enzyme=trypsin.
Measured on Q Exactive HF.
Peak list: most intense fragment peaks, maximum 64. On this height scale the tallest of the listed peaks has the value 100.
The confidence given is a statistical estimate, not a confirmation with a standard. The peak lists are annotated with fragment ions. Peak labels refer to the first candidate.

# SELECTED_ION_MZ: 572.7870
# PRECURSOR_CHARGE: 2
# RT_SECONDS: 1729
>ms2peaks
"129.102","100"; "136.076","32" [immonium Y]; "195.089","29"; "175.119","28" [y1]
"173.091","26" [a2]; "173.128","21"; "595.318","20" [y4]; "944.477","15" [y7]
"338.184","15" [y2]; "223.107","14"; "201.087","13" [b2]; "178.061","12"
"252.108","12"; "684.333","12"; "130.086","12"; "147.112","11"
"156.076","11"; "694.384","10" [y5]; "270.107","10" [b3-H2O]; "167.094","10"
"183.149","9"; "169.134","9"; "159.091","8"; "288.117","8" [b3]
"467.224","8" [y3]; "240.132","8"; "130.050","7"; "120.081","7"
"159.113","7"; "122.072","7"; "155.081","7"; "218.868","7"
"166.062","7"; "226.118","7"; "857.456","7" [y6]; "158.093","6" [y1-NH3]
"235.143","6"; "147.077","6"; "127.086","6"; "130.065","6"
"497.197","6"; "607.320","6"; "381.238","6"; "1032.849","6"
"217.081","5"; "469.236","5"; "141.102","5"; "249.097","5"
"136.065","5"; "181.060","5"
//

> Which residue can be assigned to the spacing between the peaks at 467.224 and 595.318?
The match is lysine (K): gap 128.094, residue mass 128.095.

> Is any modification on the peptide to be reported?
Modifications to report: none.

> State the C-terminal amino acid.
Arginine, R.

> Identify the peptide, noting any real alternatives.
AESYVKEYR (99%)

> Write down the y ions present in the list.
y1, y2, y3, y4, y5, y6 and y7.

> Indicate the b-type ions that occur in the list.
b2 and b3.

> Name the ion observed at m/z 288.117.
m/z 288.117: b3, the first 3 residues (AES), charge 1+.